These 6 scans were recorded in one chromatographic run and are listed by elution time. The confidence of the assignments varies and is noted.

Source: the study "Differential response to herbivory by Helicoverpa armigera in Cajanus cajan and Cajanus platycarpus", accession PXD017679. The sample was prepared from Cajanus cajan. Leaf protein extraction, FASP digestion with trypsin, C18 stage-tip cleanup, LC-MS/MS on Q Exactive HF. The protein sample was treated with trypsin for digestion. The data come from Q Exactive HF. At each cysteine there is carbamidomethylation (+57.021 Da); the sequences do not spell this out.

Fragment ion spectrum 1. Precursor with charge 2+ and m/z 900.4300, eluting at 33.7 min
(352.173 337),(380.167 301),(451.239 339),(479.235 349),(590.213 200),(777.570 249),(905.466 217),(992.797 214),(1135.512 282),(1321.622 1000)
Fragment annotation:
- a_4, 352.17
- b_4, 380.17
- a_5, 451.24
- b_5, 479.24
- y_10, 905.47
- y_12, 1135.51
- y_14, 1321.62
Assignment: GANHVSVDDGTNTVSGAAK
Probability correct: 0.60

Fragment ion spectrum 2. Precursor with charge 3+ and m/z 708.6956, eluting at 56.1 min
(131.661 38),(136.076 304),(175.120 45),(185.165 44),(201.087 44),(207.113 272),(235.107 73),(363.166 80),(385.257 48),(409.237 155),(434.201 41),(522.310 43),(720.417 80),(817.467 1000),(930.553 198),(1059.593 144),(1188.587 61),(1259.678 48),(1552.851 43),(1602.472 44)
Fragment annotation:
- immonium Y, 136.08
- y_1, 175.12
- int(AE), 201.09
- a_2, 207.11
- b_2, 235.11
- b_3, 363.17
- y_3, 385.26
- y_7(2+), 409.24
- b_4, 434.20
- y_4, 522.31
- y_6, 720.42
- y_7, 817.47
- y_8, 930.55
- y_9, 1059.59
- y_11, 1259.68
Assignment: AYQAASTTAEAELPPTHPIR
Probability correct: 0.99
Modified residues: none; Chemical formula: C93H146N26O31; Order taken from the database: A1-Y2, A5-A9, E10-A11, P15-T16, P18-I19

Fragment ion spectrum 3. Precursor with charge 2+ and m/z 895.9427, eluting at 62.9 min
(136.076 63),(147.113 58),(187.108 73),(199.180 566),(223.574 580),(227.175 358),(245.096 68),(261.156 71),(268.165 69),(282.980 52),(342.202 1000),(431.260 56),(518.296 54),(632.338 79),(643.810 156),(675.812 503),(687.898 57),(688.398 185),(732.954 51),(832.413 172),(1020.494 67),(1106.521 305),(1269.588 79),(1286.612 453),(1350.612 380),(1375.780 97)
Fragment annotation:
- y_1, 147.11
- y_2, 261.16
- y_4, 431.26
- y_5, 518.30
- y_6, 632.34
- y_12-CH4SO(2+), 643.81
- y_12(2+), 675.81
- y_10, 1106.52
- y_12-CH4SO, 1286.61
- y_12, 1350.61
Assignment: LVDIPM(ox)SNCINSGINK
Probability correct: 0.90
Modified residues: oxidation on M6; Chemical formula: C74H127N21O26S2; Order taken from the database: L1-I4, P5-M6, S7-I10, G13-I14

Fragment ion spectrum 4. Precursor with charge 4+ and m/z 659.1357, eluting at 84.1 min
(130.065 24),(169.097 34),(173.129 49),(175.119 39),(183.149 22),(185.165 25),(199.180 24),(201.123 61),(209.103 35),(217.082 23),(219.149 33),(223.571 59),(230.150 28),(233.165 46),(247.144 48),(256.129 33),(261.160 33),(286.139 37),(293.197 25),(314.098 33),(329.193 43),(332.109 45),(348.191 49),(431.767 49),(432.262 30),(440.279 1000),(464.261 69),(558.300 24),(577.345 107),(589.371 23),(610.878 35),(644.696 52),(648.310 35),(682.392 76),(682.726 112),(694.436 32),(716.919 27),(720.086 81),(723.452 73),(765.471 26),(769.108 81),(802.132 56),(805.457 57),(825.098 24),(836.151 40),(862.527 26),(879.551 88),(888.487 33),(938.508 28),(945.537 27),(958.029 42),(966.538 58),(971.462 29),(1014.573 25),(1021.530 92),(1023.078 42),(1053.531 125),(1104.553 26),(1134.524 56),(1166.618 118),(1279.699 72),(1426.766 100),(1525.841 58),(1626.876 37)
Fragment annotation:
- int(PA), 169.10
- int(TV-CO), 173.13
- y_1, 175.12
- int(TV), 201.12
- int(VF-CO), 219.15
- b_2, 230.15
- int(FI-CO), 233.17
- int(VF), 247.14
- int(FI), 261.16
- y_3, 329.19
- int(TVF), 348.19
- y_8-NH3(2+), 431.77
- y_8(2+), 440.28
- b_5, 589.37
- y_11(2+), 610.88
- y_18(3+), 644.70
- y_19(3+), 682.39
- y_19(3+)+i, 682.73
- y_6-NH3, 694.44
- y_13(2+), 716.92
- y_20(3+), 720.09
- y_7-NH3, 765.47
- y_22(3+), 802.13
- y_8-NH3, 862.53
- y_8, 879.55
- y_18-NH3(2+), 958.03
- y_18(2+), 966.54
- y_19-NH3(2+), 1014.57
- y_19(2+), 1023.08
Assignment: KTVFIIGATNRPDIIDPALLRPGR
Probability correct: 0.90
Modified residues: none; Chemical formula: C119H201N35O32; Order taken from the database: K1-T2, V3-F4, G7-R11, P12-D13, I14-D16, P17-R21, P22-G23

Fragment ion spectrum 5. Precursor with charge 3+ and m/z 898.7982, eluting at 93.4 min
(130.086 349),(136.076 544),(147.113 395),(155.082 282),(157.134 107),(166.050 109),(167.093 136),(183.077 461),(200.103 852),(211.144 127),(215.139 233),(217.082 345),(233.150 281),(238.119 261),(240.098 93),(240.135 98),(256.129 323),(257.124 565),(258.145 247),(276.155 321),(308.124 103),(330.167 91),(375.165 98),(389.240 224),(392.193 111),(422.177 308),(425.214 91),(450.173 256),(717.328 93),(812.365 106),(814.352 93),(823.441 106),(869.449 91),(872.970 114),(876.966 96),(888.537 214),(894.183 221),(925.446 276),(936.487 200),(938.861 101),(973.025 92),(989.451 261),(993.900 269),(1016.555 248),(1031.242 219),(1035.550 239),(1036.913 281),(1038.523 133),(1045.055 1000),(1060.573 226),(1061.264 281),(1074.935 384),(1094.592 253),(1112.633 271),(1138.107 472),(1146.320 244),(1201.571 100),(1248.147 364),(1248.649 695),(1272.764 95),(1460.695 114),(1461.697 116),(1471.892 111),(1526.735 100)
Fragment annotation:
- y_1-NH3, 130.09
- immonium Y, 136.08
- y_1, 147.11
- b_2-NH3, 183.08
- b_2, 200.10
- int(TL), 215.14
- b_3-NH3, 240.10
- b_3, 257.12
- y_2-H2O, 258.15
- y_2, 276.16
- int(GYS), 308.12
- y_3, 389.24
- y_14(2+), 823.44
- y_15(2+), 872.97
- y_8, 888.54
- y_17(2+), 973.03
- y_18(2+), 1016.56
- y_19(2+), 1045.06
- y_20(2+), 1094.59
- y_21(2+), 1138.11
- y_23(2+), 1248.15
- y_23(2+)+i, 1248.65
- y_11, 1272.76
Assignment: AQGYSVGSSLVEEDRLDLATTLIEK
Probability correct: 0.99
Modified residues: none; Chemical formula: C116H192N30O43; Order taken from the database: A1-Q2, S9-L10, E12-D14, R15-D17, L18-L22

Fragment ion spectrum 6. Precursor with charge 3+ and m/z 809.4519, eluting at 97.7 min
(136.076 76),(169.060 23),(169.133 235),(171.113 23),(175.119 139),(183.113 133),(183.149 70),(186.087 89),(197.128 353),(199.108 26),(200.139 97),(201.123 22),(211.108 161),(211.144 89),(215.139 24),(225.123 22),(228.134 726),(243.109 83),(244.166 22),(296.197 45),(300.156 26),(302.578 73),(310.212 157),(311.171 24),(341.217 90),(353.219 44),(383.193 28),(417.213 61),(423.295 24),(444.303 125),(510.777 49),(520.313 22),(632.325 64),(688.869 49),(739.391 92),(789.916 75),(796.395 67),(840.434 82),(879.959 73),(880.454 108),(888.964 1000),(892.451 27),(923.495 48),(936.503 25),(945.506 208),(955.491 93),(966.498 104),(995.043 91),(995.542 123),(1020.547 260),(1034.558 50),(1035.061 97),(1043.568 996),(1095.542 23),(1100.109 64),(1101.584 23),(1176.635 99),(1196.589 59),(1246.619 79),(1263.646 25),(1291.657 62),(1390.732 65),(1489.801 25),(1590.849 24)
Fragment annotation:
- int(PV-CO), 169.13
- int(IG), 171.11
- y_1, 175.12
- int(LP-CO), 183.15
- int(PV), 197.13
- int(PT), 199.11
- a_2, 200.14
- b_2-NH3, 211.11
- int(LP), 211.14
- int(TI), 215.14
- b_2, 228.13
- int(PTT), 300.16
- int(LPV), 310.21
- b_3, 341.22
- int(LPVL), 423.30
- y_3, 444.30
- b_5-NH3, 520.31
- y_11(2+), 632.33
- y_12(2+), 688.87
- y_13(2+), 739.39
- y_14(2+), 789.92
- y_15(2+), 840.43
- y_16-H2O(2+), 879.96
- y_16-NH3(2+), 880.45
- y_16(2+), 888.96
- y_17-H2O(2+), 936.50
- y_17(2+), 945.51
- y_8-NH3, 955.49
- y_18(2+), 995.04
- y_18(2+)+i, 995.54
- y_19-H2O(2+), 1034.56
- y_19-NH3(2+), 1035.06
- y_19(2+), 1043.57
- y_20(2+), 1100.11
- y_9-H2O, 1101.58
- y_11-NH3, 1246.62
- y_11, 1263.65
Assignment: LNLPVLPTTTIGSFPQTSDLRR
Probability correct: 0.99
Modified residues: none; Chemical formula: C108H180N30O33; Order taken from the database: L1-N2, G12-D19, L20-R21